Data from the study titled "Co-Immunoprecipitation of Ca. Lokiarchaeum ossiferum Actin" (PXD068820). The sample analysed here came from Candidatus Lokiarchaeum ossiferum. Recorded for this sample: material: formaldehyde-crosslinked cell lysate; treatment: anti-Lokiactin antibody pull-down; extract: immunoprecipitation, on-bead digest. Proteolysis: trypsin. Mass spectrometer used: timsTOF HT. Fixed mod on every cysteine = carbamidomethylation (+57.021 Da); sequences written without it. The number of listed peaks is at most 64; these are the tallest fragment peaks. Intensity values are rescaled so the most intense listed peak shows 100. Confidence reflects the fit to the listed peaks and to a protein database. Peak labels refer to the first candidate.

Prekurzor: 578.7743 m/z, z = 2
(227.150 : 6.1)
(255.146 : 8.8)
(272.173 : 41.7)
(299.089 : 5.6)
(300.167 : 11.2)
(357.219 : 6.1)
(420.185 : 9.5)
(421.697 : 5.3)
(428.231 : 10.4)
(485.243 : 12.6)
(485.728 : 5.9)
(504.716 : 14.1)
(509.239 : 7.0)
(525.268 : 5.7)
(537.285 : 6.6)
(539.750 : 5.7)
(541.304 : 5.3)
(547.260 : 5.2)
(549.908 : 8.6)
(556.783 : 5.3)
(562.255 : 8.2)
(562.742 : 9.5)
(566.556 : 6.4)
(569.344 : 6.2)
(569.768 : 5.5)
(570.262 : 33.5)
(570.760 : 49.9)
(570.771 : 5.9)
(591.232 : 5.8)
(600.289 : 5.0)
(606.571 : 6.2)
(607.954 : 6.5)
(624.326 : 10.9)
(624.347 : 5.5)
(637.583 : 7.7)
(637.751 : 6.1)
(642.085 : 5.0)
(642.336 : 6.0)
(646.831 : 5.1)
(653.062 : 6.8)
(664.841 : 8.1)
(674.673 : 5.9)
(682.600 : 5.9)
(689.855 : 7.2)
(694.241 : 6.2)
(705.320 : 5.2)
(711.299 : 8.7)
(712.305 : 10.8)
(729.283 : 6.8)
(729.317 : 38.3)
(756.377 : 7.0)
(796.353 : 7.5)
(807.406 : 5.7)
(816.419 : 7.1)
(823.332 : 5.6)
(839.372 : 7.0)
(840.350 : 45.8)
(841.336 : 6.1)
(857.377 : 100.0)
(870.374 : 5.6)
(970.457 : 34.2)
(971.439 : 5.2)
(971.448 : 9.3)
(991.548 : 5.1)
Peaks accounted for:
- 272.173: a2
- 300.167: b2
- 420.185: y7-H2O++
- 428.231: b3
- 485.243: y4
- 485.728: y8++
- 569.768: p-H2O++
- 570.262: p-NH3++
- 711.299: y6-H2O
- 729.317: y6
- 839.372: y7-H2O
- 840.350: y7-NH3
- 857.377: y7
- 970.457: y8
Potential peptides: {"WLQEDSNHK": "secure"}
Modifications: none | Elemental formula: C50H73N15O17 | Calculated mass: 1155.5309 Da | Precursor error: +2.7 ppm | Explained intensity: 49% | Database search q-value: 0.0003 | Protein's organism: Candidatus Lokiarchaeum | Observed mass: 1155.534 Da | Order not fixed by the main ion series: E4-D5, S6-K9